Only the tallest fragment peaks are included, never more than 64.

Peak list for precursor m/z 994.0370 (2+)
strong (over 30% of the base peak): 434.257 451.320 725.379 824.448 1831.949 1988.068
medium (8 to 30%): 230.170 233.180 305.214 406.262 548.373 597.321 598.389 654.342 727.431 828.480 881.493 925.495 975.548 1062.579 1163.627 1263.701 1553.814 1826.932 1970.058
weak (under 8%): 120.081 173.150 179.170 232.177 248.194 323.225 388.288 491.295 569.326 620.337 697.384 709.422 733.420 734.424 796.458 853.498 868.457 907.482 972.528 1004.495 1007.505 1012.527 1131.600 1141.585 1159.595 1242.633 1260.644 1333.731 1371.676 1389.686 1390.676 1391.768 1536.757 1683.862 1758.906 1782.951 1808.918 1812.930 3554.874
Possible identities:
  (+304.21)-EYGAVTSFTEFK(+304.21) - almost certain
Modified residues: a TMTpro tag on the N-terminus and a TMTpro tag on K12
Elemental formula: C80[13C]14H141N15[15N]4O27
Monoisotopic mass: 1986.0595 Da
Mass error: -0.0 ppm
Matched intensity: 53%
Backbone bonds with an ion: 11 of 11
Protein's organism: Python bivittatus
Observed mass: 1986.059 Da
Assigned peaks: 451.320 [y1 +K(+304.21)]; 598.389 [y2 +F]; 727.431 [y3 +E]; 828.480 [y4 +T]; 975.548 [y5 +F]; 1062.579 [y6 +S]; 1163.627 [y7 +T]; 1333.731 [y9 +AV]; 1553.814 [y11 +YG]; 434.257 [b1 +(+304.21)-E]; 597.321 [b2 +Y]; 654.342 [b3 +G]; 725.379 [b4 +A]; 824.448 [b5 +V]; 925.495 [b6 +T]; 1012.527 [b7 +S]; 1159.595 [b8 +F]; 1260.644 [b9 +T]; 1389.686 [b10 +E]; 1536.757 [b11 +F]; 709.422 [y3-H2O]; 907.482 [b6-H2O]; 1141.585 [b8-H2O]; 1242.633 [b9-H2O]; 1371.676 [b10-H2O]; 406.262 [a1]; 569.326 [a2]; 697.384 [a4]; 796.458 [a5]; 1131.600 [a8]; 120.081 [Imm-F]; 305.214 [intact tag]

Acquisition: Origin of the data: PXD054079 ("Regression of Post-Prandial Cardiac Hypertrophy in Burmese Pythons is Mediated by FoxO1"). The sample derives from Python bivittatus. Recorded for this sample: material: heart ventricle tissue; mixed: pooled feeding timepoints (TMT multiplex). Proteins were digested with trypsin. Measured on Q Exactive HF-X. Fragment peaks have been charge-reduced to 1+ wherever their charge could be determined.